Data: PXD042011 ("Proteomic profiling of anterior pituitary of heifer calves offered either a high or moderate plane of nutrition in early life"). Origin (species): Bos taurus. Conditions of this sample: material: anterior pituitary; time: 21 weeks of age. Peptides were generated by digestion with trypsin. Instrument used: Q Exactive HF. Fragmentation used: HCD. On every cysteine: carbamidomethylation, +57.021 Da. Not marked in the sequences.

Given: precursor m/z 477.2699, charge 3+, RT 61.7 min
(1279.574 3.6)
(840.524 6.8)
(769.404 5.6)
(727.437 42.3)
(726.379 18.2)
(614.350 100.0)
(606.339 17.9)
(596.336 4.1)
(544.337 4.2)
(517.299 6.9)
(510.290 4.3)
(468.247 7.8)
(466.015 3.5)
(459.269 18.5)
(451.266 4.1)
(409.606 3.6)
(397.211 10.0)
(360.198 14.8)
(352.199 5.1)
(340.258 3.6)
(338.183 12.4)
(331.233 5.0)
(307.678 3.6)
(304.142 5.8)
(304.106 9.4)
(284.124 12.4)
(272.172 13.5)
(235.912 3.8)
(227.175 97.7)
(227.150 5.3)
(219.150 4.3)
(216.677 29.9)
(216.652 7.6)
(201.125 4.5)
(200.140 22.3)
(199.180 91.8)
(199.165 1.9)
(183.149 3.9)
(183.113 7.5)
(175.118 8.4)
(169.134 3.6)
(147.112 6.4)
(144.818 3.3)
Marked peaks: 459.269 = y(4), 606.339 = y(5), 360.198 = y(3), 338.183 = b(3), 175.118 = y(1), 183.113 = b(2)-H2O, 769.404 = y(6), 201.125 = b(2), 451.266 = b(4)
Best match: VTHIPLYFVNAR
Conf.: probable, 90%
Runners-up: n/a
PTMs: none
Monoisotopic mass: 1428.7878 Da
Precursor error: +0.1 ppm
Species: Bos taurus
Neutral mass: 1428.788 Da
Residues the ladder does not order: V1-T2, P5-L6, N10-A11